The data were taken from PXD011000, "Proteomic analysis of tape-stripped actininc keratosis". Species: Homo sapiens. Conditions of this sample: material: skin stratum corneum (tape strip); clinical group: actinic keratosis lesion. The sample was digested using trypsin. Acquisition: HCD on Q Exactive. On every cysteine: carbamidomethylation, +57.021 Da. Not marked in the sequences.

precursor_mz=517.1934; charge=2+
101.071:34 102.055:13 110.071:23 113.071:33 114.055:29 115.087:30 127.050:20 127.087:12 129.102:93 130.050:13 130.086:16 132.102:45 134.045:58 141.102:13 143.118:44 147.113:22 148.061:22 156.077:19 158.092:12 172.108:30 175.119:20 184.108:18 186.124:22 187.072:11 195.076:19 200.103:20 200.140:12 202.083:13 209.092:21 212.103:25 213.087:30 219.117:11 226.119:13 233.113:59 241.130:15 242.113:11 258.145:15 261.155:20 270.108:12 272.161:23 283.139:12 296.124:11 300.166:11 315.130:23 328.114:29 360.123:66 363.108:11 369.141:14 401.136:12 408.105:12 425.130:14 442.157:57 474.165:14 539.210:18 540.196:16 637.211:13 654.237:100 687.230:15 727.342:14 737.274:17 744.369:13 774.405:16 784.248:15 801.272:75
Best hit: NPDDPDM[Oxidation]VD [very high, 99%]
Elemental formula: C40H60N10O20S | Calculated mass: 1032.3706 Da | Measured neutral mass: 1032.372 Da | Termini: one end was not made by the enzyme | Residues the ladder does not order: N1-P2
Annotated peaks: 134.045: y1, 184.108: a2, 195.076: b2-NH3, 212.103: b2, 233.113: y2, 328.114: int. PDD, 360.123: int. PDM[Oxidation], 425.130: b4-NH3, 442.157: b4, 539.210: b5, 540.196: int. PDDPD, 637.211: b6-NH3, 654.237: b6, 687.230: int. PDDPDM[Oxidation], 737.274: b7-CH4SO, 784.248: b7-NH3, 801.272: b7